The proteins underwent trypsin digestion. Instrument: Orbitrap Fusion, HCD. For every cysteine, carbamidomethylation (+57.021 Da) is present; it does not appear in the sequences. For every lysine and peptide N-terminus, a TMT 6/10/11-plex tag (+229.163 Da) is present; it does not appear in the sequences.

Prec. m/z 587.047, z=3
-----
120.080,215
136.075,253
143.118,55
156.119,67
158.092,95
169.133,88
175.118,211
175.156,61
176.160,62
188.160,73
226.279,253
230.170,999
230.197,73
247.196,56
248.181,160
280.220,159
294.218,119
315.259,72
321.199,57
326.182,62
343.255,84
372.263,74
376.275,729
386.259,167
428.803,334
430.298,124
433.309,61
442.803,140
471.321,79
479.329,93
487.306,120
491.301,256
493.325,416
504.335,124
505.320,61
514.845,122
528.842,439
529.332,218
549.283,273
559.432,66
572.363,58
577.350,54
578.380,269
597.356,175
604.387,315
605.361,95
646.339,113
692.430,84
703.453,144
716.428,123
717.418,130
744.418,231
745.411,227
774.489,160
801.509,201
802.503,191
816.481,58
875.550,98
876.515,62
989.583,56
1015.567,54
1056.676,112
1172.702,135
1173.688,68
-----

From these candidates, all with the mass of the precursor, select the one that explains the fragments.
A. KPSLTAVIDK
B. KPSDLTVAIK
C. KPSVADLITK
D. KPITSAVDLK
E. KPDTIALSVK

KPSLTAVIDK, choice A. How many b and y ions match? 15 for A, 5 for B, 6 for C, 11 for D and 5 for E.

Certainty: secure
Labelled peaks: 230.170 tag ion; 376.275 y1; 528.842 b6^2+; 493.325 b5^2+; 604.387 y3; 578.380 b7^2+; 491.301 y2; 529.332 y8-H2O^2+; 386.259 b3^2+; 774.489 y5; 703.453 y4; 442.803 b4^2+; 1172.702 y9; 294.218 b1^2+; 1056.676 b6; 875.550 y6; 692.430 b9^2+; 559.432 a1